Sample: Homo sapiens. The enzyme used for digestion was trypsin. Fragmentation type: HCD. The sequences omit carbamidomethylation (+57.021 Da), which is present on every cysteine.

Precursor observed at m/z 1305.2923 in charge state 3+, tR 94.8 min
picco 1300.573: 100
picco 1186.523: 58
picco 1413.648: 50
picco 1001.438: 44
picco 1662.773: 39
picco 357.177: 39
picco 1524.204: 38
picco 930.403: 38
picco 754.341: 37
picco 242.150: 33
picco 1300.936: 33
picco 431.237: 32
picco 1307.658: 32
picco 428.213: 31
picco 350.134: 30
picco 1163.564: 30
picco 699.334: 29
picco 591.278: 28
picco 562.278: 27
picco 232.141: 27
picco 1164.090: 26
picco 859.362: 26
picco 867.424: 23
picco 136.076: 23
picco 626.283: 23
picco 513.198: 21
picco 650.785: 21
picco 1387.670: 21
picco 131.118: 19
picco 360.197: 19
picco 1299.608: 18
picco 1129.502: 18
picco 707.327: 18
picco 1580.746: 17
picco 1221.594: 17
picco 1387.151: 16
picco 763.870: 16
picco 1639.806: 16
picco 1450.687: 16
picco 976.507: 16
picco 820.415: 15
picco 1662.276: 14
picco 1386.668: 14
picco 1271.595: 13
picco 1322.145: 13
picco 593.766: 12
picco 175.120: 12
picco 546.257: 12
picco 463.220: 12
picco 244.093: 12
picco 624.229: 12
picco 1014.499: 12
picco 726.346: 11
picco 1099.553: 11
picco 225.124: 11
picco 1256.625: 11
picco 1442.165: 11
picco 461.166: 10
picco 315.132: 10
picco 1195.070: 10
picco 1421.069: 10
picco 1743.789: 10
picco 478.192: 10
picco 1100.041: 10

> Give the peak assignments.
175.120 is y1 | 232.141 is y2 | 360.197 is y3 | 431.237 is y4 | 562.278 is y5 | 699.334 is y6 | 859.362 is y7 | 930.403 is y8 | 1001.438 is y9 | 1129.502 is y10 | 1186.523 is y11 | 593.766 is y11²⁺ | 1300.573 is y12 | 650.785 is y12²⁺ | 1413.648 is y13 | 707.327 is y13²⁺ | 763.870 is y14²⁺ | 1639.806 is y15 | 820.415 is y15²⁺ | 1099.553 is y20²⁺ | 1163.564 is y21²⁺ | 1256.625 is y23²⁺ | 1322.145 is y24²⁺ | 1386.668 is y25²⁺ | 1450.687 is y26²⁺ | 1524.204 is y27²⁺ | 1580.746 is y28²⁺ | 1662.276 is y29²⁺ | 242.150 is b2 | 357.177 is b3 | 428.213 is b4 | 591.278 is b5 | 754.341 is b6 | 867.424 is b7 | 1014.499 is b8 | 1271.595 is b10 | 1307.658 is b22²⁺ | 1442.165 is y26-NH3²⁺ | 225.124 is b2-NH3 | 726.346 is a6 | 1299.608 is p-NH3³⁺ | 244.093 is QD internal | 315.132 is QDA internal | 350.134 is DAY internal | 478.192 is QDAY internal | 513.198 is DAYY internal | 136.076 is immonium Y | 1662.773 is y29²⁺ M+1

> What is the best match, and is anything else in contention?
LQDAYYIFQEMADKCSPTLLLLNGQAACHMAQGR (high, 99%)

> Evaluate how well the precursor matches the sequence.
Theoretical m/z = 1305.2879, thus error = +3.3 ppm.

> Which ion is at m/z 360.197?
What appears at m/z 360.197 is y3, namely the last 3 residues (QGR), charge 1+.

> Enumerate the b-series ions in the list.
b2, b3, b4, b5, b6, b7, b8, b10 and b22.

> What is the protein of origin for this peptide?
Coatomer subunit epsilon (COPE, O14579), residues 198 to 231.